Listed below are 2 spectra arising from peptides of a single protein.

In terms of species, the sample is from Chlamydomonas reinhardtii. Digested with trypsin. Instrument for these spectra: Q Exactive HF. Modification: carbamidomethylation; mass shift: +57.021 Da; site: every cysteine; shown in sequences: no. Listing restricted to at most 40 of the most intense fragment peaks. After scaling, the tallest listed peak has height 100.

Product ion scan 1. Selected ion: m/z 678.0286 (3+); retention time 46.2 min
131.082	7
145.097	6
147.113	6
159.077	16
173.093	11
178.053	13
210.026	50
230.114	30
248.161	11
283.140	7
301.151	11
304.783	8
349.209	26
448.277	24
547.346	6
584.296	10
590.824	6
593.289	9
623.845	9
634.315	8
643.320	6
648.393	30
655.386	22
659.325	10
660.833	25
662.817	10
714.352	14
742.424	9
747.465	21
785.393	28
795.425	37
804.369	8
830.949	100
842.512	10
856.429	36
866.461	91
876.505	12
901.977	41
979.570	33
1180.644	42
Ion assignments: y(1) at 147.113 | y(2) at 248.161 | y(3) at 349.209 | y(4) at 448.277 | y(5) at 547.346 | y(6) at 648.393 | y(7) at 747.465 | y(8) at 876.505 | y(15) 2+ at 795.425 | y(16) 2+ at 830.949 | y(17) 2+ at 866.461 | y(18) 2+ at 901.977 | b(2) at 159.077 | b(3) at 230.114 | b(4) at 301.151 | b(4)-H2O at 283.140 | a(2) at 131.082
Top candidate: SAAAAAGRTQEAAEVTVVTTK [very high]

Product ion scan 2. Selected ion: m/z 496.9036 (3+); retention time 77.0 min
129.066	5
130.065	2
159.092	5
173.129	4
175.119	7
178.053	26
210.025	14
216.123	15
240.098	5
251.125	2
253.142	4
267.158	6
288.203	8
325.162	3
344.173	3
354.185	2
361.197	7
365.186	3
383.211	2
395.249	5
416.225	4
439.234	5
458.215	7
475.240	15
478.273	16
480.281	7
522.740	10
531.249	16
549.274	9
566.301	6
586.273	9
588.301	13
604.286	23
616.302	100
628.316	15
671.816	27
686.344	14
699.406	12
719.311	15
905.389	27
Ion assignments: y(1) at 175.119 | y(2) at 361.197 | y(3) at 475.240 | y(4) at 604.286 | y(5) at 719.311 | y(6) at 905.389 | y(7) 2+ at 531.249 | y(9) 2+ at 616.302 | y(2)-NH3 at 344.173 | y(3)-NH3 at 458.215 | y(4)-H2O at 586.273 | y(7)-NH3 2+ at 522.740 | y(10)-NH3 2+ at 671.816 | b(2)-H2O at 240.098 | b(5)-H2O at 566.301 | Imm-W at 159.092
Top candidate: EQGLRWDENWR [very high]

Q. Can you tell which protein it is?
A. Glycosyltransferase subfamily 4-like N-terminal domain-containing protein (CHLRE_12g516550v5, A0A2K3D3T2).

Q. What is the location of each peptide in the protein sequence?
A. SAAAAAGRTQEAAEVTVVTTK (138-158), EQGLRWDENWR (364-374).

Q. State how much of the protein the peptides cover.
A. 32 of 392 amino acid residues (8%).